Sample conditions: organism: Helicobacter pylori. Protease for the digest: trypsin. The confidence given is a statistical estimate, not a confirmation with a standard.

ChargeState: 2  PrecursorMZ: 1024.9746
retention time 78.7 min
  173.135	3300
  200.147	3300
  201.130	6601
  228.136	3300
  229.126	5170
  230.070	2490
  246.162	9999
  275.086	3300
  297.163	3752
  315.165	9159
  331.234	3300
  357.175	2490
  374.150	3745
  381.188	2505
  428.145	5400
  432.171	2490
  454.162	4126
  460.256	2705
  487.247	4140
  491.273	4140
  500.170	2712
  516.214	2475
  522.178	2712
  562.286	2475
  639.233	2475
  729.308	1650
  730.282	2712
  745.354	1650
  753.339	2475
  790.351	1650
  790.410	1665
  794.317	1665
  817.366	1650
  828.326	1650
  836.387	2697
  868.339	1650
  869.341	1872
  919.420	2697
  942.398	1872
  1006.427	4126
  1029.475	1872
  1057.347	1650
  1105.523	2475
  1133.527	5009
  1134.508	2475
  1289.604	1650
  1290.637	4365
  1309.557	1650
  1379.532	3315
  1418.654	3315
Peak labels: 331.234 (y3 +ALK); 491.273 (y4 +C[Carbamidomethyl]); 562.286 (y5 +A); 790.410 (y7 +NN); 919.420 (y8 +E); 1006.427 (y9 +S); 1105.523 (y10 +V); 201.130 (b2 +SL); 315.165 (b3 +N); 297.163 (b3-H2O); 173.135 (a2); 357.175 (internal-NIE); 374.150 (internal-C[Carbamidomethyl]NV)
Proposed peptides:
- SLNIELC[Carbamidomethyl]NVSENNAC[Carbamidomethyl]ALK | 0.99
Chemical formula: C83H141N25O31S2 | Theoretical neutral mass: 2047.9667 Da | Share of listed intensity explained: 32% | Bond coverage: 9 of 17 | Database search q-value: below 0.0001 | Precursor neutral mass: 2047.935 Da